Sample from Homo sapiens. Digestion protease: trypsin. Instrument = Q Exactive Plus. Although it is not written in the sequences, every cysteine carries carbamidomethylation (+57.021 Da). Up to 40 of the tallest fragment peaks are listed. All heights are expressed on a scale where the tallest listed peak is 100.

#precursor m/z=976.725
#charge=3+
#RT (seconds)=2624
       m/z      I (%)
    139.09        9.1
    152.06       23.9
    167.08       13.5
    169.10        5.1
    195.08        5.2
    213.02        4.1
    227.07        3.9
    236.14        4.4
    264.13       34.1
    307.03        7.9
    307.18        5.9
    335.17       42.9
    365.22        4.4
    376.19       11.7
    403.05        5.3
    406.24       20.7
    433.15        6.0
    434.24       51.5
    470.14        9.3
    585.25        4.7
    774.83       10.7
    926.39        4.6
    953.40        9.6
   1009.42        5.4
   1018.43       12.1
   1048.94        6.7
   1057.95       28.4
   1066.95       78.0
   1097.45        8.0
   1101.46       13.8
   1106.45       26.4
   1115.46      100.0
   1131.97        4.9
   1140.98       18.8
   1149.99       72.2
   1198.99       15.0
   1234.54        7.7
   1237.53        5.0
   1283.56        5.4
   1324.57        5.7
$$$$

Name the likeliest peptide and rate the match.
S[+79.9663]PPAVPS[+79.9663]PPSSTDHSSHFSNFNDNSR
Assignment confidence: 90%
Alternative assignments: S[+79.9663]PPAVPSPPS[+79.9663]STDHSSHFSNFNDNSR (confidence 5%)
Positional isomers that this scan does not fully resolve.

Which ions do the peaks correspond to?
167.08  b2-98
169.10  int(PA)
264.13  b3-98
335.17  b4-98
365.22  int(PPAV)
376.19  y3
433.15  b4
434.24  b5-98
585.25  int(PPSSTD)
774.83  y13^2
926.39  y16^2
953.40  y8
1009.42  y18-18^2
1018.43  y18^2
1057.95  y19-18^2
1066.95  y19^2
1101.46  y20-98^2
1149.99  y21-98^2
1198.99  y21^2
1237.53  y10
1283.56  y24-98^2
1324.57  y11

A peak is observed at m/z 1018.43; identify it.
The peak at m/z 1018.43 is y18^2: the last 18 residues (PSSTDHSSHFSNFNDNSR), charge 2+.

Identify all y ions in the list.
y3, y8, y10, y11, y13, y16, y18, y19 and y21.

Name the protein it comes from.
Probable helicase with zinc finger domain (HELZ, P42694), residues 1614 to 1639.

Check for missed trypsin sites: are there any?
Missed cleavages: none.